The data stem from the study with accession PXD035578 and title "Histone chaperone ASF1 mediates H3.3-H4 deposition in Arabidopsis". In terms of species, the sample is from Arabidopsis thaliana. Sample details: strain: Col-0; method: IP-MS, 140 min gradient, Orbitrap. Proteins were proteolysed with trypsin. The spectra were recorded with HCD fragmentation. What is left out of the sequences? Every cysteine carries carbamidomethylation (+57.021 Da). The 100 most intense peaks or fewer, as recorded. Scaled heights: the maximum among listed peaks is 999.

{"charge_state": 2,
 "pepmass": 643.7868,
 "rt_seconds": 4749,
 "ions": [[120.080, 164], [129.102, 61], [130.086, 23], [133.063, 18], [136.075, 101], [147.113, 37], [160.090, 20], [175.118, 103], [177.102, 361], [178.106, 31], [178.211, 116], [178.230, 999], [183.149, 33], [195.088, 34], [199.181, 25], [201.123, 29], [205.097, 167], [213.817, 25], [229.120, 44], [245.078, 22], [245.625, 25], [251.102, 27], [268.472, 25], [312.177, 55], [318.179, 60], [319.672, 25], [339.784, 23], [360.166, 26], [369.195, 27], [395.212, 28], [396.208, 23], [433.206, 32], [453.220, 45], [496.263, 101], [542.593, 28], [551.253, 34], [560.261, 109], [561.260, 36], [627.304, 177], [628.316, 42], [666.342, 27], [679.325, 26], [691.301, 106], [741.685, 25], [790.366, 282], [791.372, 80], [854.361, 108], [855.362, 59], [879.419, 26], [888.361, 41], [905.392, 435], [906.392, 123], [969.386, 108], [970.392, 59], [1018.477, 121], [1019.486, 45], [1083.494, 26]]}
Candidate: GFLDYMTM(+15.99)HR
Match confidence: high, 95%
Mods: oxidation on M8 | Elemental formula: C56H83N15O16S2 | Calculated monoisotopic mass: 1285.5584 Da | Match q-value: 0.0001 | Measured neutral mass: 1285.559 Da
Peak labels: 175.118 y1; 312.177 y2; 560.261 y4; 691.301 y5; 854.361 y6; 969.386 y7; 205.097 b2; 318.179 b3; 433.206 b4; 395.212 y3-CH4SO; 496.263 y4-CH4SO; 627.304 y5-CH4SO; 790.366 y6-CH4SO; 905.392 y7-CH4SO; 1018.477 y8-CH4SO; 177.102 a2; 120.080 Imm-F; 136.075 Imm-Y; 178.106 a2 13C; 561.260 y4 13C; 791.372 y6-CH4SO 13C; 855.362 y6 13C; 906.392 y7-CH4SO 13C; 970.392 y7 13C; 1019.486 y8-CH4SO 13C